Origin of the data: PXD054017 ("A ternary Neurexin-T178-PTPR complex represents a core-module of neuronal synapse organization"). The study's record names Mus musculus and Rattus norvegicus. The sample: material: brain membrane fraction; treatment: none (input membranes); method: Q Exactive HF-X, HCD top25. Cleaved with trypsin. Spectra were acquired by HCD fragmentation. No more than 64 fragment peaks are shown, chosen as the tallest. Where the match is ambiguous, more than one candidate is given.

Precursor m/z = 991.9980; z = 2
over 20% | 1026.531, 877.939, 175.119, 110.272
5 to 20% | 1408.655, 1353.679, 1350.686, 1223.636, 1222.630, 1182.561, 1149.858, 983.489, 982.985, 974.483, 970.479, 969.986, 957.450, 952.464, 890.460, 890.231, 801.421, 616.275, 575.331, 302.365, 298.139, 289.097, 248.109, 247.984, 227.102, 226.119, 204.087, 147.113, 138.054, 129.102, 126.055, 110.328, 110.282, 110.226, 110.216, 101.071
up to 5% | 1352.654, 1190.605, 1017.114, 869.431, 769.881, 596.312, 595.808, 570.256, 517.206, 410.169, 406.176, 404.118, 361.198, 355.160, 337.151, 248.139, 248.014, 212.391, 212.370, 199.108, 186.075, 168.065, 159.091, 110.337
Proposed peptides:
* LDC(cam)QVQGRPQPEITWR (confidence 99%)
PTMs: carbamidomethylation on C3
Chemical formula: C85H135N27O26S
Monoisotopic mass: 1981.9792 Da
Error: +1.1 ppm
Explained intensity: 55%
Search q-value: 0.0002
Measured neutral mass: 1981.981 Da
Order taken from the database: L1-D2, C3-Q4, Q6-R8, P9-Q10, P11-E12, I13-T14
Peak identities:
877.94 y14²⁺
1026.53 y8
175.12 y1
983.49 precursor-NH3²⁺
575.33 y4
957.45 b8
1408.66 b12
982.99 precursor-H2O²⁺
227.10 internal PE
1350.69 y11-NH3
1223.64 y10-NH3 iso1
801.42 y6
226.12 internal PQ
616.28 b5
289.10 internal C(cam)Q
1182.56 b10
101.07 imm(Q)
1222.63 y10-NH3
517.21 b4
337.15 internal QPE-H2O
361.20 y2
159.09 imm(W)
869.43 y14-NH3²⁺
404.12 internal DC(cam)Q
355.16 internal QPE
199.11 internal PE-CO